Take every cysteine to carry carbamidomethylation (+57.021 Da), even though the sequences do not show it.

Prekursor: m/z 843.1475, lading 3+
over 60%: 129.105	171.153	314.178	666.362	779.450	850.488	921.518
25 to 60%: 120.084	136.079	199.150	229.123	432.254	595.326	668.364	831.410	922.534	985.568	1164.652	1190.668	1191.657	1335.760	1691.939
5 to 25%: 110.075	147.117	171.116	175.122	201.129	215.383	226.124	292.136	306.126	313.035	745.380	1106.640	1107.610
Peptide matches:
  ITGLNVLRIIN[Deamidated]EPTAAAIAYGLDK, probability 25%
  ITGLNVLRIINEPTAAAIAYGLDK picked at isotope +1, probability 20%
  ITGLN[Deamidated]VLRIINEPTAAAIAYGLDK, probability 10%
  none of these, probability 45%
Measured neutral mass: 2526.421 Da
Assignments, assuming the first: 921.52 y9, 922.53 b18-H2O 2+

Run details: This one is from Homo sapiens. The peptide ions were fragmented by HCD.